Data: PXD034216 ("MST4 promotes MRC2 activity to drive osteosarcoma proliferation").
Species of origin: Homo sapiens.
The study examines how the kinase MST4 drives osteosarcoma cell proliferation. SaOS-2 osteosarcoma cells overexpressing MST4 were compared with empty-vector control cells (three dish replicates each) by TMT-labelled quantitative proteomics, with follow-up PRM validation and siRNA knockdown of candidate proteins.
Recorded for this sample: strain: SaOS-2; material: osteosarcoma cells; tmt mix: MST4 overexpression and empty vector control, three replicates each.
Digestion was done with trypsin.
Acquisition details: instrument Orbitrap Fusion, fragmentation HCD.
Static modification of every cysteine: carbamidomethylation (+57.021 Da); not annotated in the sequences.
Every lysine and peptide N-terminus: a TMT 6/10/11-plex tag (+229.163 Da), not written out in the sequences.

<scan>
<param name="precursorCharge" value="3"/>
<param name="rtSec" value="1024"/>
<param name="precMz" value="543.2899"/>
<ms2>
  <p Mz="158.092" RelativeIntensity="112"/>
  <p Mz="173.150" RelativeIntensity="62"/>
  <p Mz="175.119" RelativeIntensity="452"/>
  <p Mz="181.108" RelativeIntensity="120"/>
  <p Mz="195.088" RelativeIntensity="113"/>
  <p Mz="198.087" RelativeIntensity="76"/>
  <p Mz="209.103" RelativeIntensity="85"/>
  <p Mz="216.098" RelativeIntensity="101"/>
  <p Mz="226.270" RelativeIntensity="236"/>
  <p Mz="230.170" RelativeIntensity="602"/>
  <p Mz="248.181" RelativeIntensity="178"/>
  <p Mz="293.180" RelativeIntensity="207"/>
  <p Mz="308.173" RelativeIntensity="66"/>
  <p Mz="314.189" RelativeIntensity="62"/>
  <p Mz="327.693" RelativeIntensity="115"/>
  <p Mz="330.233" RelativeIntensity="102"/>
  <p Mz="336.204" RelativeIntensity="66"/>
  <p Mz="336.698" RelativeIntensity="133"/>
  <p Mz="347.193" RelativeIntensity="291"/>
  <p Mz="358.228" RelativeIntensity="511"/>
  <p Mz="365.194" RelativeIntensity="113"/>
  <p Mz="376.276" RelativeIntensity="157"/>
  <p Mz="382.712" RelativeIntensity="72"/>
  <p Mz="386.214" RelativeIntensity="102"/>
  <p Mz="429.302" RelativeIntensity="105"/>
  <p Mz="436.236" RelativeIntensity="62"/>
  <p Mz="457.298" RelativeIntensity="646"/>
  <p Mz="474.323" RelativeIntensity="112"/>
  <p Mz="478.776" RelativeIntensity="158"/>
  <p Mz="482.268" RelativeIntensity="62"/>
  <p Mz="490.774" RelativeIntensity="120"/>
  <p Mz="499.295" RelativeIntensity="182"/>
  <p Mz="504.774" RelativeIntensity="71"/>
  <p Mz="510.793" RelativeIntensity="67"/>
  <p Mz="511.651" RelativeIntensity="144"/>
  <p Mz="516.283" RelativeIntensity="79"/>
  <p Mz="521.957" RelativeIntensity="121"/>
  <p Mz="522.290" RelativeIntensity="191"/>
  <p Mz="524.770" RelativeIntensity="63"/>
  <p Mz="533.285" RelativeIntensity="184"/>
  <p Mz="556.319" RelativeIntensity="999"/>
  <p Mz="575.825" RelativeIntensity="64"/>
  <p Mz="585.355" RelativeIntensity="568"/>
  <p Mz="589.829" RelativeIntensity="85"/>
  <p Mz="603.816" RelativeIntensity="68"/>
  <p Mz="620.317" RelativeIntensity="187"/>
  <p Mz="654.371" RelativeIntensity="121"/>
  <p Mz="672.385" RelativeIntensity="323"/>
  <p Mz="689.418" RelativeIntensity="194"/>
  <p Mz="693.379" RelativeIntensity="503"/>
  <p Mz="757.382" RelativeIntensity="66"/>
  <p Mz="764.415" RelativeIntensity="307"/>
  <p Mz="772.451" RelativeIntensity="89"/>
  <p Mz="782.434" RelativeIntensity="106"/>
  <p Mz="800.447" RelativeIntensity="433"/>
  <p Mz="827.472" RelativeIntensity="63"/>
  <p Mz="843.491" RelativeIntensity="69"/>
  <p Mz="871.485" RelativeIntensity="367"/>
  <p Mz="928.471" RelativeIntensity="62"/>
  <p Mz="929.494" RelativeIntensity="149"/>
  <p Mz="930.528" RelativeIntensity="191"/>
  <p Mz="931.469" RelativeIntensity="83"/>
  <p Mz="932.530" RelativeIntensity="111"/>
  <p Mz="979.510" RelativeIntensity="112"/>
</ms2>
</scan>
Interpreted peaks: {"158.092": "y1-NH3", "175.119": "y1", "230.170": "intact tag", "308.173": "internal-HGL", "330.233": "a1", "358.228": "b1", "386.214": "y3-CH4SO", "429.302": "a2", "457.298": "b2", "499.295": "y4-CH4SO", "504.774": "b7 2+", "521.957": "precursor-CH4SO 3+", "522.290": "precursor-CH4SO 3+ 13C", "524.770": "b8-NH3 2+", "533.285": "b8 2+", "556.319": "y5-CH4SO", "585.355": "b3", "589.829": "b9 2+", "620.317": "y5", "654.371": "b4-H2O", "672.385": "b4", "693.379": "y6-CH4SO", "757.382": "y6", "764.415": "y7-CH4SO", "772.451": "a5", "782.434": "b5-H2O", "800.447": "b5", "843.491": "a6", "871.485": "b6", "979.510": "y9-CH4SO"}
First choice: QVQSQAHGLQM(ox)R
Confidence: 99%
Modifications: oxidation on M11 | Formula: C64[13C]4H115N22[15N]O21S | Monoisotopic mass: 1626.8463 Da | Explained intensity: 66% | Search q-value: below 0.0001 | From protein: Structural maintenance of chromosomes protein 1A (SMC1A, Q14683) | Protein's organism: Homo sapiens | Neutral mass: 1626.848 Da | Residues the ladder does not order: Q10-M11